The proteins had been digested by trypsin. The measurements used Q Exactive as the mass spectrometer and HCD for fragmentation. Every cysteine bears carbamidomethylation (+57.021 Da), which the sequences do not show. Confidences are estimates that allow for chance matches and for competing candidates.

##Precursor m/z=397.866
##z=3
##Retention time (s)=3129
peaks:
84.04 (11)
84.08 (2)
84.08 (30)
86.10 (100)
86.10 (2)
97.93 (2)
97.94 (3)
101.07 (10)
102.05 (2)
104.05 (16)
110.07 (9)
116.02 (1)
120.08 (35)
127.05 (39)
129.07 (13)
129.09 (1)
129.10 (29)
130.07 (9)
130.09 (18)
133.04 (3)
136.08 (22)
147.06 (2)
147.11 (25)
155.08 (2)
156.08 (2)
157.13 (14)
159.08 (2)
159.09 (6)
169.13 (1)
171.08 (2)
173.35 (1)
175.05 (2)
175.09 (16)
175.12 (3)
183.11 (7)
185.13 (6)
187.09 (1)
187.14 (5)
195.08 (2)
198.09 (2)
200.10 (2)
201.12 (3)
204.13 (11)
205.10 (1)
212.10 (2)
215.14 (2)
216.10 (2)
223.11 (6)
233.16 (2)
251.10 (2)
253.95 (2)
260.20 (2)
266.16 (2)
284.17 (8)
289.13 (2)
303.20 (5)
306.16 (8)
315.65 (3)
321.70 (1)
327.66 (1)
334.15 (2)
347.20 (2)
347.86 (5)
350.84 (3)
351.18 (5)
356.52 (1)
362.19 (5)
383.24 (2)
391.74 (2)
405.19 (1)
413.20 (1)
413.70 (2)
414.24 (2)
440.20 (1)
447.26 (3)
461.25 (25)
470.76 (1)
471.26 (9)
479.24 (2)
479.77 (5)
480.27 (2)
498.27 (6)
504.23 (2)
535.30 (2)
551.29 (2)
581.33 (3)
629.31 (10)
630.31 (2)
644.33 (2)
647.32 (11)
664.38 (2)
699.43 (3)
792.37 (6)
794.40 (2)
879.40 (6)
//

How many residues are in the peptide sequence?
11 residues long.

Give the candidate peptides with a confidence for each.
#1 LAGASYMDVHK | 99%

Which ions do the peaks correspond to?
147.11: y1, 284.17: y2, 383.24: y3, 498.27: y4, 629.31: y5, 792.37: y6, 879.40: y7, 440.20: y7 2+, 504.23: y9 2+, 185.13: b2, 129.10: y1-H2O, 130.09: y1-NH3, 266.16: y2-H2O, 157.13: a2, 198.09: internal GAS-H2O, 200.10: internal AGA, 216.10: internal GAS, 84.08: imm. K-NH3, 86.10: imm. L/I, 104.05: imm. M, 110.07: imm. H, 136.08: imm. Y

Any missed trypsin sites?
Zero.